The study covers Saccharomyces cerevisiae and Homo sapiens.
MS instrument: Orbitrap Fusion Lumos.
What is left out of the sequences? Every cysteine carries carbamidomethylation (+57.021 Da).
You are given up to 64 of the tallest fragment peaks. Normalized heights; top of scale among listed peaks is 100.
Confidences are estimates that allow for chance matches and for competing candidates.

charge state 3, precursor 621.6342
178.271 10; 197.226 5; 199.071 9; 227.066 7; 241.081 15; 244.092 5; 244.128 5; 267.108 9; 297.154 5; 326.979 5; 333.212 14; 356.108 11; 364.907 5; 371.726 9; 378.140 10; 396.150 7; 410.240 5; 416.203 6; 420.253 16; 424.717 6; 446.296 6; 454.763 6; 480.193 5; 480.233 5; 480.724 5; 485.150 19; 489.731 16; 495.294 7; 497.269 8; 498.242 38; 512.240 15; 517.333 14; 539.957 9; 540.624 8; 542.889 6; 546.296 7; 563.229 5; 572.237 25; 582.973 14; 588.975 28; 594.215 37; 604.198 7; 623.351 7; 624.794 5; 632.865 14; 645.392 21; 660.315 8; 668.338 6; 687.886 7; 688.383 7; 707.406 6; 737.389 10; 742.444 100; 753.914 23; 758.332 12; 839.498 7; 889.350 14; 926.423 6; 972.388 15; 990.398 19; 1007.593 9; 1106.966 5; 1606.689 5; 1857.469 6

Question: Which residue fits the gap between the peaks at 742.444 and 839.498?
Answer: Gap 97.054: proline (P), residue mass 97.053.

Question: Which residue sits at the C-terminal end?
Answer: Lysine, i.e. K.

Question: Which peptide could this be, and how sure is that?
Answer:
* (ac)-SENQKEVS(ph)PPQAISVK | high, 99%

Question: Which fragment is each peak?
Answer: 241.081 = b2-H2O+; 244.092 = internal-EN; 297.154 = internal-PQA; 333.212 = y3+; 356.108 = b3-NH3+; 371.726 = y7++; 410.240 = internal-PQAI; 420.253 = y8++; 446.296 = y4+; 454.763 = y9-H3PO4++; 497.269 = internal-PQAIS; 512.240 = b9-H3PO4++; 517.333 = y5+; 588.975 = precursor-H3PO4+++; 624.794 = b11-H3PO4++; 632.865 = y12-H3PO4++; 645.392 = y6+; 660.315 = b12-H3PO4++; 742.444 = y7+; 753.914 = y14-H3PO4++; 758.332 = b6+; 839.498 = y8+; 926.423 = b8-H3PO4+; 1007.593 = y10-H3PO4+

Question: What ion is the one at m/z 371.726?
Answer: m/z 371.726 is y7++: the last 7 residues (PQAISVK), charge 2+.

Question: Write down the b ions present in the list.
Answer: b6.

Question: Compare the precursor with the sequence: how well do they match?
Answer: Calculated m/z: 621.6347; error: -0.8 ppm.